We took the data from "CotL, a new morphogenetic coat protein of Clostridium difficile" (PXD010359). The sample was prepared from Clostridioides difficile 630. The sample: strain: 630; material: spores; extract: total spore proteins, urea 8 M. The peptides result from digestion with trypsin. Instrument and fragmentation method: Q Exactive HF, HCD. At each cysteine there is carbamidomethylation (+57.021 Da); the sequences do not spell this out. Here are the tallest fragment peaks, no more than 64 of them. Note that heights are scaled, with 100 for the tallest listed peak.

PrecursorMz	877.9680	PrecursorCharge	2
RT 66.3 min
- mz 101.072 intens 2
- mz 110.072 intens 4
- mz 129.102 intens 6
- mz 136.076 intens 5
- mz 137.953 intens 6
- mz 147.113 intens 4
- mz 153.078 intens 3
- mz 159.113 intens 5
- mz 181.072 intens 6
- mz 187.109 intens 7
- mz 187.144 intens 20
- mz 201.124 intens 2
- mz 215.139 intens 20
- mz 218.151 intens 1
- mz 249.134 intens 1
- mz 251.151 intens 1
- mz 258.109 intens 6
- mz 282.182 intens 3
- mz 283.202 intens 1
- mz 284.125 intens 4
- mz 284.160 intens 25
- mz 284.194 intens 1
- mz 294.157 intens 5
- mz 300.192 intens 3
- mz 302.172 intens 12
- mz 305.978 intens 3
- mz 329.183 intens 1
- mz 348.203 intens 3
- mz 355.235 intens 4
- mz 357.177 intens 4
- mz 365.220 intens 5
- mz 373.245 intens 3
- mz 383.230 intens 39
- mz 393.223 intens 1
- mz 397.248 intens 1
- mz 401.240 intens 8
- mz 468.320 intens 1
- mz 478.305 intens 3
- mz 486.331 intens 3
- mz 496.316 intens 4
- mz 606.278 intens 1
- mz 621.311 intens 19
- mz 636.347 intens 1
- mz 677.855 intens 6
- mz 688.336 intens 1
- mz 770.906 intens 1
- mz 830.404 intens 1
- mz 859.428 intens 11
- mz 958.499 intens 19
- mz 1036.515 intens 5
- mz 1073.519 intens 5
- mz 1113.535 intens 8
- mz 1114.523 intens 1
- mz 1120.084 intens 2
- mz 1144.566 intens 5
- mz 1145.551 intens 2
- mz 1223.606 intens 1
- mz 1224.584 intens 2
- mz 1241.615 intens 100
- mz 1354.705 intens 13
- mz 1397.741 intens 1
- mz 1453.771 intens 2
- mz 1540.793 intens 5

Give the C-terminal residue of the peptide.
Lysine, symbol K.

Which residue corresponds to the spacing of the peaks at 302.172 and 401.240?
Delta = 99.068; match: valine (V) (residue mass 99.068).

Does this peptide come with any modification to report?
No, none.

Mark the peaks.
147.113 -> y1 +K, 218.151 -> y2 +A, 606.278 -> y5 +PCM, 859.428 -> y7 +PR, 958.499 -> y8 +V, 1073.519 -> y9 +D, 1144.566 -> y10 +A, 1241.615 -> y11 +P, 621.311 -> y11++, 1354.705 -> y12 +L, 677.855 -> y12++, 1453.771 -> y13 +V, 1540.793 -> y14 +S, 770.906 -> y14++, 215.139 -> b2 +TI, 302.172 -> b3 +S, 401.240 -> b4 +V, 129.102 -> y1-H2O, 201.124 -> y2-NH3, 1223.606 -> y11-H2O, 1224.584 -> y11-NH3, 284.160 -> b3-H2O, 383.230 -> b4-H2O, 496.316 -> b5-H2O, 187.144 -> a2, 373.245 -> a4, 159.113 -> SV-CO internal, 187.109 -> SV internal, 282.182 -> LPA internal, 284.125 -> PAD internal, 300.192 -> ISV internal, 397.248 -> SVLP internal, 636.347 -> PADVPR internal

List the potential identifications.
TISVLPADVPRPCMAK [almost certain, 99%]

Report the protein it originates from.
Dihydroorotate dehydrogenase B (NAD(+)), catalytic subunit (pyrD2, Q181U4), residues 46 to 61.

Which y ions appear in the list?
y1, y2, y5, y7, y8, y9, y10, y11, y12, y13 and y14.